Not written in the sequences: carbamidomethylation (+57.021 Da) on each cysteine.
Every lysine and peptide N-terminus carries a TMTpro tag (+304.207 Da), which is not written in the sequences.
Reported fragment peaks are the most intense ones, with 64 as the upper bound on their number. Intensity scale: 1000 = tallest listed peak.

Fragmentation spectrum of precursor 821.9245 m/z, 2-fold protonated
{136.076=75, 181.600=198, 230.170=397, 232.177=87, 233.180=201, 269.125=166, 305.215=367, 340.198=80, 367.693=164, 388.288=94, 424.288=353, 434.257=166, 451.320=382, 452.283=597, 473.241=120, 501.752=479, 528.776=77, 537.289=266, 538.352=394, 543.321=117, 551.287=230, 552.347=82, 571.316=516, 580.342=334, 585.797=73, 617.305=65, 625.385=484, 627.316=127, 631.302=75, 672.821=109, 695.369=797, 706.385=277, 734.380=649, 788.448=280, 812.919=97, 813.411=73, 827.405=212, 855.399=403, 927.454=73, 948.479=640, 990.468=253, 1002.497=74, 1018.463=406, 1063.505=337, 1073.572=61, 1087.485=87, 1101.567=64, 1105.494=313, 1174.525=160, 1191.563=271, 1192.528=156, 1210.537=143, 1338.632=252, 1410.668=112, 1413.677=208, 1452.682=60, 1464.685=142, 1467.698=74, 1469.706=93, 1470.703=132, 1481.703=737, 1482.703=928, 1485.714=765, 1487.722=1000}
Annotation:
- y1 +K, 451.320
- y2 +S, 538.352
- y3 +S, 625.385
- y4 +Y, 788.448
- y5 +C, 948.479
- y6 +D, 1063.505
- y7 +Q, 1191.563
- b1 +F, 452.283
- b2 +Q, 580.342
- b3 +D, 695.369
- b4 +C, 855.399
- b5 +Y, 1018.463
- b6 +S, 1105.494
- b7 +S, 1192.528
- b6-H2O, 1087.485
- b7-H2O, 1174.525
- a1, 424.288
- a2, 552.347
- a4, 827.405
- a5, 990.468
- parent-H2O++, 812.919
- parent-NH3++, 813.411
- Imm-Y, 136.076
- tag ion, 305.215
Hits: {"FQDCYSSK": "secure"}
Matched intensity: 44%
Observed mass: 1641.834 Da
Specificity: one end was not made by the enzyme

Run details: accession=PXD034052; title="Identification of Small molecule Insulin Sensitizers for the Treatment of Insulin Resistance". Derived from Mus musculus. Sample conditions: multiplex: pooled TMTpro-16plex channels of mixed experimental conditions. Peptides were produced with trypsin as the protease. These are HCD spectra acquired on Orbitrap Eclipse.